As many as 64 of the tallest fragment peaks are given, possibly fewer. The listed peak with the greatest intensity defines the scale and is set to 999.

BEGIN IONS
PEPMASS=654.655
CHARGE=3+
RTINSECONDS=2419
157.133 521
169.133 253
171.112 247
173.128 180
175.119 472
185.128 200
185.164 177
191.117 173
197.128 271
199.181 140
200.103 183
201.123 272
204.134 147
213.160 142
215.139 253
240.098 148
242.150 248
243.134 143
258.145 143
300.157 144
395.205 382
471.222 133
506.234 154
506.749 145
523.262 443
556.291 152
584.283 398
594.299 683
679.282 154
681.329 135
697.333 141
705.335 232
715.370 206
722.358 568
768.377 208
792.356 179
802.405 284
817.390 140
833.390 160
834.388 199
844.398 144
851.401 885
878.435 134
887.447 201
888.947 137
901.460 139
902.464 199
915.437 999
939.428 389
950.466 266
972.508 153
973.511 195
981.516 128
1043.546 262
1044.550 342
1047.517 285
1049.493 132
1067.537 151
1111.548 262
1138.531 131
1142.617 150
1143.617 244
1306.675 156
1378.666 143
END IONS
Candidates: no reliable match
Neutral mass: 1960.943 Da

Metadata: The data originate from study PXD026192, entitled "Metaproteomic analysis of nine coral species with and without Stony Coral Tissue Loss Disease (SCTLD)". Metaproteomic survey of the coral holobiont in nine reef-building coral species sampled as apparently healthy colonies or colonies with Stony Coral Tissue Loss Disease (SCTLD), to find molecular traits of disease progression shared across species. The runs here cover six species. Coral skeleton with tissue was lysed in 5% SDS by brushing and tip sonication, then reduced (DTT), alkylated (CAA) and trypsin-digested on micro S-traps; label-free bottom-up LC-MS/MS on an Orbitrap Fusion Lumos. Sample conditions: organism: Meandrina meandrites; material: coral nubbin (tissue with skeleton). Proteins were cut into peptides with trypsin. Acquired on Orbitrap Fusion Lumos.